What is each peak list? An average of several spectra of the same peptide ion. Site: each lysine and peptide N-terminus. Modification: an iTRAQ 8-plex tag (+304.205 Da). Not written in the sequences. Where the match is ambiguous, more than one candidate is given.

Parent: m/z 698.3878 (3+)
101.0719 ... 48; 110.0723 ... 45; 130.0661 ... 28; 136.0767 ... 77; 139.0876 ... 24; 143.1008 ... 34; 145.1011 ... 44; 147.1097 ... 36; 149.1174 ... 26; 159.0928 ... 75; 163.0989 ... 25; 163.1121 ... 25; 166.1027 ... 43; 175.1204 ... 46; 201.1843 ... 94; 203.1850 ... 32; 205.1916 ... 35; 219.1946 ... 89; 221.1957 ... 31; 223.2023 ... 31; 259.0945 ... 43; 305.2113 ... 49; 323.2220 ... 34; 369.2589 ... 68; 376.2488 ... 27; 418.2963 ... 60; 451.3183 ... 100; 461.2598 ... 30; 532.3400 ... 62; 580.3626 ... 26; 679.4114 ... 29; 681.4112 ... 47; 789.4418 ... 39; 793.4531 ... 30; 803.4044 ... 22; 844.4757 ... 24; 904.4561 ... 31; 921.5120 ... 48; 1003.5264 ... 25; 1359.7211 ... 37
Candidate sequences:
1. LNFNQLSQYTEK [99%]
Mods: only the fixed ones
Theoretical neutral mass: 2092.1414 Da
Explained intensity: 35%
Bonds covered: 9 of 11
Species: Escherichia coli
Order taken from the database: L6-Q8
Ion assignments:
451.3183  y1
136.0767  imm Y
532.3400  b2
418.2963  b1
305.2113  intact tag
921.5120  b5
101.0719  imm Q
681.4112  y3
793.4531  b4
679.4114  b3
580.3626  y2
844.4757  y4

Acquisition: The sample was sourced from Escherichia coli. The fragments were produced by HCD.